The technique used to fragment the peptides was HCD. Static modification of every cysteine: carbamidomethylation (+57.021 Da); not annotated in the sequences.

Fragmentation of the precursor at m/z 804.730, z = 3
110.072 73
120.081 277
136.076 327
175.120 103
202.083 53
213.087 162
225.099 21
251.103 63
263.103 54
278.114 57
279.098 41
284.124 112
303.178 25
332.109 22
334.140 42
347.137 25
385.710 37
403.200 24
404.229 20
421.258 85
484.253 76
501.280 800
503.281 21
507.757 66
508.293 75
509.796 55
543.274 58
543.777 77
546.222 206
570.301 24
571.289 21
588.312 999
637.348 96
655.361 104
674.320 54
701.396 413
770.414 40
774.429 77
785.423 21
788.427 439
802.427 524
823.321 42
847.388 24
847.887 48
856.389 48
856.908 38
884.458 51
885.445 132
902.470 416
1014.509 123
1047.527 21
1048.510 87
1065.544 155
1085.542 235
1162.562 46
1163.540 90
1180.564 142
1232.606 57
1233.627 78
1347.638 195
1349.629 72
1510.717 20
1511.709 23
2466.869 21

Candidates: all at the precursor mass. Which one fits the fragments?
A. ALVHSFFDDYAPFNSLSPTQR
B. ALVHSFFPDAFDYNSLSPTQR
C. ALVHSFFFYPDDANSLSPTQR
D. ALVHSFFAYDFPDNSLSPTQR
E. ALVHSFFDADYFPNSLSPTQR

Answer: B

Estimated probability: 99%
Peak identities: 110.072 immonium H; 120.081 immonium F; 136.076 immonium Y; 175.120 y1; 202.083 int(NS); 213.087 int(PD); 225.099 int(HS); 251.103 int(DY-CO); 263.103 int(FD); 278.114 int(YN); 279.098 int(DY); 284.124 int(PDA); 303.178 y2; 334.140 int(DAF); 385.710 y7-H2O(2+); 404.229 y3; 421.258 b4; 484.253 y4-NH3; 501.280 y4; 507.757 b9(2+); 508.293 b5; 543.274 b10(2+); 543.777 b10(2+) iso1; 546.222 int(PDAFD); 570.301 y5-H2O; 571.289 y5-NH3; 588.312 y5; 637.348 b6-H2O; 655.361 b6; 674.320 b12(2+); 701.396 y6; 770.414 y7-H2O; 774.429 a7; 788.427 y7; 802.427 b7; 847.388 b15-H2O(2+); 847.887 b15-NH3(2+); 856.389 b15(2+); 884.458 y8-H2O; 885.445 y8-NH3; 902.470 y8; 1014.509 b9; 1047.527 y9-H2O; 1048.510 y9-NH3; 1065.544 y9; 1085.542 b10; 1162.562 y10-H2O; 1163.540 y10-NH3; 1180.564 y10; 1232.606 b11; 1347.638 b12; 1510.717 b13; 1511.709 b13 iso1